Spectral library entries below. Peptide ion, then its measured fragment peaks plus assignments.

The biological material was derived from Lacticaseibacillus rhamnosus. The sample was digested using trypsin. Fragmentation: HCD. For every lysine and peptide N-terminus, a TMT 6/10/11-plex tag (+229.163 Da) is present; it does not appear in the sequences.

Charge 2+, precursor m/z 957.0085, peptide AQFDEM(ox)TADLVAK
176.160 2
228.890 2
230.170 10 whole tag
273.212 3 a1
301.207 5 b1
376.276 8 y1
429.266 6 b2
447.313 10 y2
546.381 4 y3
548.340 2 a3
576.334 2 b3
659.466 10 y4
691.361 9 b4
767.857 2
774.490 3 y5
792.410 4 a5
820.404 4 b5
845.530 4 y6
881.992 2
903.445 1 b6-64
916.005 4
924.509 4
925.009 100 parent-64^2
946.577 2 y7
948.001 4 parent-18^2
949.496 3
954.546 2
1029.617 2 y8-64
1158.660 3 y9-64
1190.554 6 b9-64
1254.552 3 b9
1303.638 2 b10-64
1367.633 1 b10
1402.706 3 b11-64
1420.753 2 y11-64
1473.739 2 b12-64
1619.847 2
1690.883 3
1691.888 9
1755.883 4
Assignment confidence: 99%

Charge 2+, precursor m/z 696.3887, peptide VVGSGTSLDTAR
122.833 19
151.644 14
175.119 20 y1
188.159 10
190.322 9
191.922 18
191.944 11
228.883 11
228.896 10
230.170 55 whole tag
248.181 18
250.668 11
250.717 10
301.243 12 a1
329.238 21 b1
345.197 37
347.204 83 y3
376.274 13
428.307 16 b2
462.230 21 y4
487.215 20
487.257 11
491.225 11
491.337 23
572.360 9 b4
664.402 34
666.390 100
687.379 24 parent-18^2
687.889 21
761.276 22
767.693 36
817.458 10 b7
1045.573 37 b9
1047.553 32
1063.536 19 y11
1162.602 13
1174.644 19
1233.648 16
1234.642 37
1325.274 14
Assignment confidence: 99%